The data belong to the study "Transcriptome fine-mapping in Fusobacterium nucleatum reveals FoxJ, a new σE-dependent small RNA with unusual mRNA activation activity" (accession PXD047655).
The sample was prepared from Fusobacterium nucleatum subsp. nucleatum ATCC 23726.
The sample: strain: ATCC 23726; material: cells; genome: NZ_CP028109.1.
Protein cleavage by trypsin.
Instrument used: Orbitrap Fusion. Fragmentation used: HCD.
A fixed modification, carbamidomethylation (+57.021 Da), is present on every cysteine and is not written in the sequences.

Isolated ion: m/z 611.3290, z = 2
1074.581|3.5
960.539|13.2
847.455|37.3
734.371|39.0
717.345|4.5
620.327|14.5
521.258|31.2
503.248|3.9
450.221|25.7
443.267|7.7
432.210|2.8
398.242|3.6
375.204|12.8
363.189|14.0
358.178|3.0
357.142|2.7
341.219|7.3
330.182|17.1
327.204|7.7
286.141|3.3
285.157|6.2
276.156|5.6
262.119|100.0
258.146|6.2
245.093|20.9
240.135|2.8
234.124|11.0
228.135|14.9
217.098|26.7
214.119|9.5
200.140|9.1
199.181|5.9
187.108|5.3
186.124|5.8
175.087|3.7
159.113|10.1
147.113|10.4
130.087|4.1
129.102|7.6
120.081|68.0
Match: FNIINVASSEK, firm
Formula: C54H88N14O18 | Error: +2.7 ppm | Share of listed intensity explained: 85% | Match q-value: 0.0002 | Source protein: CDP-diacylglycerol--serine O-phosphatidyltransferase (pssA, D5RA33)
Annotated peaks: 262.119: b(2) | 120.081: F immonium | 734.371: y(7) | 847.455: y(8) | 521.258: y(5) | 450.221: y(4) | 245.093: b(2)-NH3 | 228.135: int. NI | 620.327: y(6) | 363.189: y(3) | 960.539: y(9) | 375.204: b(3) | 234.124: a(2) | 147.113: y(1) | 214.119: int. NV | 200.140: int. NI-CO | 327.204: int. INV | 129.102: y(1)-H2O | 341.219: int. NII | 258.146: y(2)-H2O | 285.157: int. NVA | 186.124: int. NV-CO | 276.156: y(2) | 717.345: y(7)-NH3 | 130.087: y(1)-NH3 | 503.248: y(5)-H2O | 398.242: int. INVA | 1074.581: y(10) | 358.178: b(3)-NH3 | 432.210: y(4)-H2O